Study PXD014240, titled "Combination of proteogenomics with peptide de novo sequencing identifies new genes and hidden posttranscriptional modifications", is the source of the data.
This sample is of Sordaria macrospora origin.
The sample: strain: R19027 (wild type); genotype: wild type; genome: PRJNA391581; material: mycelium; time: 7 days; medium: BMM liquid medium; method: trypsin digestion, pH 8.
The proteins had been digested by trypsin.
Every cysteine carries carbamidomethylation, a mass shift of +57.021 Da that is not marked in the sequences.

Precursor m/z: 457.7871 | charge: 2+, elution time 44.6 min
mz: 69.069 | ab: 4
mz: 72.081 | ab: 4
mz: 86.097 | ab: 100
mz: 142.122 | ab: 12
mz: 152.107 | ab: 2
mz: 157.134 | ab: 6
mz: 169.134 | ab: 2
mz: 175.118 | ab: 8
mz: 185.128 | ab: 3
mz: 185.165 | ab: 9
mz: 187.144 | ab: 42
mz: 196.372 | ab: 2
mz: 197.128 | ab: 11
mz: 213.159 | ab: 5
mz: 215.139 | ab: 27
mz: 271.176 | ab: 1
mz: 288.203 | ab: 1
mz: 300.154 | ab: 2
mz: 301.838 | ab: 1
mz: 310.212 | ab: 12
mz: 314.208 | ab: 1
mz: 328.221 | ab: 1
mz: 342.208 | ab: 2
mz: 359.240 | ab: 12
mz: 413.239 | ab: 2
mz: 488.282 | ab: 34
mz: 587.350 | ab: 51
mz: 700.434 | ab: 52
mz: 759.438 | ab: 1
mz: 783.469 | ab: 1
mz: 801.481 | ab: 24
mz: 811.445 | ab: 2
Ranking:
#1 ITIVEAIR | 0.99
Modified residues: none
Molecular formula: C41H75N11O12
Theoretical neutral mass: 913.5597 Da
Mass error: -0.0 ppm
Backbone bonds with an ion: 7 of 7
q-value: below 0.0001
Source protein: Coatomer subunit gamma (SMACR_05435, A0A8S8ZPL8)
Protein's organism: Sordaria macrospora
Observed mass: 913.560 Da
Order taken from the database: none
Fragment ions: imm(V) = 72.081; imm(L/I) = 86.097; int. AI-CO = 157.134; y1 = 175.118; int. AI = 185.128; int. IV-CO = 185.165; a2 = 187.144; b2-H2O = 197.128; int. IV = 213.159; b2 = 215.139; y2-NH3 = 271.176; y2 = 288.203; int. VEA = 300.154; b3-H2O = 310.212; int. TIV = 314.208; b3 = 328.221; y3 = 359.240; int. IVEA = 413.239; y4 = 488.282; y5 = 587.350; y6 = 700.434; y7-H2O = 783.469; y7 = 801.481